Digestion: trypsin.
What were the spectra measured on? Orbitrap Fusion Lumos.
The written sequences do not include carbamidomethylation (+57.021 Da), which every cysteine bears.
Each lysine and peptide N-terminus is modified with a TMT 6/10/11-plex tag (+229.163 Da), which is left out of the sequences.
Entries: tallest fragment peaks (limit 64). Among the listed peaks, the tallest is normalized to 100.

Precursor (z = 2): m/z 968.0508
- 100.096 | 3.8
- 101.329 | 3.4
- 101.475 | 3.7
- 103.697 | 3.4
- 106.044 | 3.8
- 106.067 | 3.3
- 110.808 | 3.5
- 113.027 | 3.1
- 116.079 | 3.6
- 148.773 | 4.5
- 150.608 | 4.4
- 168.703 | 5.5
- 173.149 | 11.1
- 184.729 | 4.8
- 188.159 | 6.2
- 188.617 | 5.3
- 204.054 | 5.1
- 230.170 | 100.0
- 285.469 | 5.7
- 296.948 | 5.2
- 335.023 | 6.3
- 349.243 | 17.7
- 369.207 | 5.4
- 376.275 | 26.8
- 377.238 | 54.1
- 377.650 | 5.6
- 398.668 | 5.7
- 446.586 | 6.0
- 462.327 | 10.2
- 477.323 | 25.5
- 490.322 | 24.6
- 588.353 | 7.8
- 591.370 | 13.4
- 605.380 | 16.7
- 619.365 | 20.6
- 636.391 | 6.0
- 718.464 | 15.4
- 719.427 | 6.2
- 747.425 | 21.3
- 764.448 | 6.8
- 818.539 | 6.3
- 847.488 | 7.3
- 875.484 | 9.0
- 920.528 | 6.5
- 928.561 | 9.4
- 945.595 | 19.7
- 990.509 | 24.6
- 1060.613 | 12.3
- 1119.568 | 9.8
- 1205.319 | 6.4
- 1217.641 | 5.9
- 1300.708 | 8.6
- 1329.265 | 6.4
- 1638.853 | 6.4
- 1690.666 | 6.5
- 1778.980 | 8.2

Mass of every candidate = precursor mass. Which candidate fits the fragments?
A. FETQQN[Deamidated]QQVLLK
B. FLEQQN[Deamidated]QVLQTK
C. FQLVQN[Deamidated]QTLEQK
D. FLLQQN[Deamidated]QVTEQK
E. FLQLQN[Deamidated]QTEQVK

The answer is B. Count the b and y ions that match: 2 for A, 13 for B, 2 for C, 3 for D and 3 for E.

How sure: confident
Fragment assignments: 230.17 (whole tag), 349.24 (a(1)), 376.28 (y(1)), 377.24 (b(1)), 462.33 (a(2)), 477.32 (y(2)), 490.32 (b(2)), 588.35 (y(3)-NH3), 591.37 (a(3)), 605.38 (y(3)), 619.37 (b(3)), 718.46 (y(4)), 719.43 (a(4)), 747.43 (b(4)), 847.49 (a(5)), 875.48 (b(5)), 928.56 (y(6)-NH3), 945.60 (y(6)), 990.51 (b(6)), 1060.61 (y(7)), 1217.64 (b(8))